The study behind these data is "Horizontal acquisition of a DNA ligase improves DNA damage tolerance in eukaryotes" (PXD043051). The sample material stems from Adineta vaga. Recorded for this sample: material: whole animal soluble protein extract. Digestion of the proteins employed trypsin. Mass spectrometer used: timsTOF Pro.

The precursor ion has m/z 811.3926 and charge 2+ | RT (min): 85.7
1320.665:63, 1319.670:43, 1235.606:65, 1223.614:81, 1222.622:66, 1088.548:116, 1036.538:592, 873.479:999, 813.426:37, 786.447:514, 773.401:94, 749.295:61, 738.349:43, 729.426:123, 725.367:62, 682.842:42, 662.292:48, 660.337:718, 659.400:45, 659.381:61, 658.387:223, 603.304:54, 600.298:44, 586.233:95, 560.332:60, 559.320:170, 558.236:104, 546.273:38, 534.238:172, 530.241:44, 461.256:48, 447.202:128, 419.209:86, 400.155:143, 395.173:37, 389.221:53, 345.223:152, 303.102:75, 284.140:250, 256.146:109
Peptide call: [+42.0106]-MEPWYSGAVVDAVR (99%)
Modified residues: acetylation on the N-terminus | Molecular formula: C73H108N18O22S | Error: +6.2 ppm | Bonds covered: 9 of 13
Annotation:
1320.665:63 [y12 13C], 1319.670:43 [y12], 1235.606:65 [unassigned], 1223.614:81 [unassigned], 1222.622:66 [y11], 1088.548:116 [unassigned], 1036.538:592 [y10], 873.479:999 [y9], 813.426:37 [unassigned], 786.447:514 [y8], 773.401:94 [unassigned], 749.295:61 [b5], 738.349:43 [unassigned], 729.426:123 [y7], 725.367:62 [unassigned], 682.842:42 [unassigned], 662.292:48 [internal PWYSGA], 660.337:718 [y12++], 659.400:45 [unassigned], 659.381:61 [unassigned], 658.387:223 [y6], 603.304:54 [y11-NH3++], 600.298:44 [unassigned], 586.233:95 [b4], 560.332:60 [unassigned], 559.320:170 [y5], 558.236:104 [a4], 546.273:38 [unassigned], 534.238:172 [internal PWYS], 530.241:44 [unassigned], 461.256:48 [unassigned], 447.202:128 [internal PWY], 419.209:86 [unassigned], 400.155:143 [b3], 395.173:37 [unassigned], 389.221:53 [unassigned], 345.223:152 [y3], 303.102:75 [b2], 284.140:250 [internal PW], 256.146:109 [internal PW-CO]